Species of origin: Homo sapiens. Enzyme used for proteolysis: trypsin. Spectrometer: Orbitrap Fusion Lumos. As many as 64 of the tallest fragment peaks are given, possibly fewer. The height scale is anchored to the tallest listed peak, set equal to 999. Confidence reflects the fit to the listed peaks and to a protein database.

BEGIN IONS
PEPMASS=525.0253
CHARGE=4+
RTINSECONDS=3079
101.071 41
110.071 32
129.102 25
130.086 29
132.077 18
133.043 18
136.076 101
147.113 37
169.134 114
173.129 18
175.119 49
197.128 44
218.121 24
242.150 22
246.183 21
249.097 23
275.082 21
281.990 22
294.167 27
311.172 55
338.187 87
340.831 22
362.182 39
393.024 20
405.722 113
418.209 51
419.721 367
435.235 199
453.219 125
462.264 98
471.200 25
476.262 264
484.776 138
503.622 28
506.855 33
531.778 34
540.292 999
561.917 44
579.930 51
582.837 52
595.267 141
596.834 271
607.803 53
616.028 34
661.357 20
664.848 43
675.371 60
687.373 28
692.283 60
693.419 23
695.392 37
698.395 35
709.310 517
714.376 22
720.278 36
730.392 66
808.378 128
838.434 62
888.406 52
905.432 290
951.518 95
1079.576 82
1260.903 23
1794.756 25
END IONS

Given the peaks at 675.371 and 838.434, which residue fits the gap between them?
Gap: 163.063 | Match: tyrosine (Y) | Residue mass: 163.063

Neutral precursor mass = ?
2096.072 Da, calculated as (m/z − 1.00728) × 4.

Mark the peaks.
y1 +R = 175.119, y2 +Y = 338.187, y3 +P = 435.235, y3++ = 218.121, y4 +C(cam) = 595.267, y5 +N = 709.310, y6 +V = 808.378, y7 +P = 905.432, y7++ = 453.219, b2 +HR = 294.167, b6 = 675.371, b7 +Y = 838.434, b7++ = 419.721, b8 +L = 951.518, b8++ = 476.262, b9 +Q = 1079.576, b9++ = 540.292, b10++ +I = 596.834, y3-NH3 = 418.209, y5-NH3 = 692.283, y7-NH3 = 888.406, b9-NH3++ = 531.778, internal PV-CO = 169.134, internal PV = 197.128, internal LQ = 242.150, internal NC(cam) = 275.082, internal PVN = 311.172, internal PVNC(cam) = 471.200, immonium Q = 101.071, immonium H = 110.071, immonium C(cam) = 133.043, immonium Y = 136.076

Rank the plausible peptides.
HRLGPNYLQIPVNC(cam)PYR - 0.99

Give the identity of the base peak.
The annotation at m/z 540.292 is b9++, which stands for the first 9 residues (HRLGPNYLQ), charge 2+.

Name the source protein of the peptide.
Catalase (CAT, P00432, Bos taurus), residues 364 to 380.

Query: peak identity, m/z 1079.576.
Assignment for m/z 1079.576: b9, i.e. the first 9 residues (HRLGPNYLQ), charge 1+.